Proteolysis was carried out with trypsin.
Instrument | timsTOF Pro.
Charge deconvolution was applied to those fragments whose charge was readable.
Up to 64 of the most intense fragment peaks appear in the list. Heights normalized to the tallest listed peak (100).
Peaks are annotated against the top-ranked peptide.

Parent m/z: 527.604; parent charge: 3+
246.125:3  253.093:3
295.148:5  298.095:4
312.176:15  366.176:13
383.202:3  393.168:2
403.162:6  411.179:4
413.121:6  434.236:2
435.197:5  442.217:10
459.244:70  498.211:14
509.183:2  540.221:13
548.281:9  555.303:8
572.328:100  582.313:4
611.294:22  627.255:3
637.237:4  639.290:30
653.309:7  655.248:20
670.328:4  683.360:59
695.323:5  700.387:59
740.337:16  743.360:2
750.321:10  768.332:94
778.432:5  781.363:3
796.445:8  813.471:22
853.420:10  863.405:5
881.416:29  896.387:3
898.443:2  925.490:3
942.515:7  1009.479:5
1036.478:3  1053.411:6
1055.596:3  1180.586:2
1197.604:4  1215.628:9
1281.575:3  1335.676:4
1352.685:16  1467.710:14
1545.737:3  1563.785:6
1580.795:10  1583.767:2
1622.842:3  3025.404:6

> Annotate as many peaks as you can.
mz,ion
312.176,y2
459.244,y3
572.328,y4
700.387,y5
813.471,y6
942.515,y7
1055.596,y8
1215.628,y9
1352.685,y10
1467.710,y11
366.176,b3
639.290,b5
768.332,b6
881.416,b7
1009.479,b8
295.148,y2-NH3
442.217,y3-NH3
555.303,y4-NH3
683.360,y5-NH3
796.445,y6-NH3
925.490,y7-NH3
750.321,b6-H2O
863.405,b7-H2O
611.294,a5
740.337,a6
853.420,a7
1580.795,precursor
253.093,DH internal
298.095,HC[Carbamidomethyl] internal
403.162,C[Carbamidomethyl]LE internal
411.179,HC[Carbamidomethyl]L internal
413.121,DHC[Carbamidomethyl] internal
540.221,HC[Carbamidomethyl]LE internal

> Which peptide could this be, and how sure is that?
LDHC[Carbamidomethyl]LELQLFHR, 0.99